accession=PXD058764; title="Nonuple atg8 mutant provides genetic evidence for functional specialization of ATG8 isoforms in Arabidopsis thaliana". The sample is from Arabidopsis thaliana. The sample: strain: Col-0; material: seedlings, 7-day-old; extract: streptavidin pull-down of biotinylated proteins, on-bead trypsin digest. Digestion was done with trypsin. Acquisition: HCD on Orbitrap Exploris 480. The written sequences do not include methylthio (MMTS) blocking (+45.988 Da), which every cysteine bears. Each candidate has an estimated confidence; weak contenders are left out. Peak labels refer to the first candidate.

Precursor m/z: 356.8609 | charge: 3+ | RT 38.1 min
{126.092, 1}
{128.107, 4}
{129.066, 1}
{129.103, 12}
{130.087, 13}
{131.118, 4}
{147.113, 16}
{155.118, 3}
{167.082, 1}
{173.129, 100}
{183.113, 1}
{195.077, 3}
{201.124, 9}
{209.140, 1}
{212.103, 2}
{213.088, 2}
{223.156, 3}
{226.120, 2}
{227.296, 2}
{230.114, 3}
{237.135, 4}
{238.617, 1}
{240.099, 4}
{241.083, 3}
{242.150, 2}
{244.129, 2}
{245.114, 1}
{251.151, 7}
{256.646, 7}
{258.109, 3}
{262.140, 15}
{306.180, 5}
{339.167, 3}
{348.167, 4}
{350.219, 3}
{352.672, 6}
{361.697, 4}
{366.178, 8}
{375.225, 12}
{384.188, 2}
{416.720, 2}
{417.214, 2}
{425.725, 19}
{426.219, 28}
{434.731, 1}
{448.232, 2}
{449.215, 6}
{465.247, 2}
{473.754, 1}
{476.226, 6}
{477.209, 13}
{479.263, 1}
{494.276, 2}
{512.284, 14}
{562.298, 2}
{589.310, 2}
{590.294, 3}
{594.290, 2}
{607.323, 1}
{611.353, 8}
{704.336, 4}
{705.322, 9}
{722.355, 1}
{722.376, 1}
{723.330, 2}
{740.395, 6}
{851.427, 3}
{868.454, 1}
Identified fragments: a2 173.13; y7-NH3^2 426.22; y7-H2O^2 425.73; y1 147.11; y2 262.14; y4 512.28; y1-NH3 130.09; y3 375.23; y1-H2O 129.10; b2 201.12; EVH internal 366.18; y5 611.35; HL internal 251.15; y4^2 256.65; y6 740.40; y5^2 306.18; y6-H2O^2 361.70; EVH-H2O internal 348.17; VH internal 237.14; QE-H2O internal 240.10; HL-CO internal 223.16; QE internal 258.11; QE-CO internal 230.11; y7-NH3 851.43; VHL internal 350.22; b6-NH3^2 339.17; VHLD internal 465.25; y2-H2O 244.13; LQ internal 242.15; y4-H2O 494.28; b2-H2O 183.11; y7^2 434.73; y7 868.45; y2-NH3 245.11; VH-CO internal 209.14; EVHL internal 479.26
Peptide call: SLQEVHLDK (99%)
Elemental formula: C46H77N13O16 | Theoretical neutral mass: 1067.5611 Da | Error: -0.2 ppm | Cleavages seen: 7 of 8 | Order not fixed by the main ion series: S1-L2